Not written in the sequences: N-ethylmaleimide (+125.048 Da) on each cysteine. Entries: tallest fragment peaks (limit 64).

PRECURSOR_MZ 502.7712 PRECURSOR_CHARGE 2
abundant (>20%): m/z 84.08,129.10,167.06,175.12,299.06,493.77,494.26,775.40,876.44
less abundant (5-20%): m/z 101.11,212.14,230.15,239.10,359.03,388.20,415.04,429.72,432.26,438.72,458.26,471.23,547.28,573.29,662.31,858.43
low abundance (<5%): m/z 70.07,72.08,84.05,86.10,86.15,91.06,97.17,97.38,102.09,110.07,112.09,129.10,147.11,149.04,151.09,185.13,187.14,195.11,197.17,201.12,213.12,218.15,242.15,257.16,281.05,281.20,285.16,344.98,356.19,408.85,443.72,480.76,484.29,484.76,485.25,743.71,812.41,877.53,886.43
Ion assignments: 175.12 -> y1+ +R, 432.26 -> y3+ +KE, 547.28 -> y4+ +D, 662.31 -> y5+ +D, 775.40 -> y6+ +L, 388.20 -> y6++, 876.44 -> y7+ +T, 438.72 -> y7++, 230.15 -> b2+ +KT, 458.26 -> b4+ +LD, 573.29 -> b5+ +D, 858.43 -> y7-H2O+, 429.72 -> y7-H2O++, 212.14 -> b2-H2O+, 213.12 -> b2-NH3+, 812.41 -> b7-H2O+, 101.11 -> a1+, 493.77 -> precursor-H2O++, 494.26 -> precursor-NH3++, 84.05 -> Imm-E-H2O, 84.08 -> Imm-K-NH3, 86.10 -> Imm-L/I, 112.09 -> Imm-R-NH3
Sequence: KTLDDKER, probability 0.99
Modifications: none | Chemical formula: C41H73N13O16 | Monoisotopic mass: 1003.5298 Da | Mass error: -2.0 ppm | Stretches of unproven order: K6-E7

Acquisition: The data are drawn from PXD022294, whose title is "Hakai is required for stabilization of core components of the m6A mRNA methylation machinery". The sample was sourced from Drosophila melanogaster. Experimental condition: strain: S2R+; material: cells; genotype: control knockdown (lacZ dsRNA). Digested with trypsin. The mass spectrometer used was Q Exactive Plus, with HCD as the fragmentation method.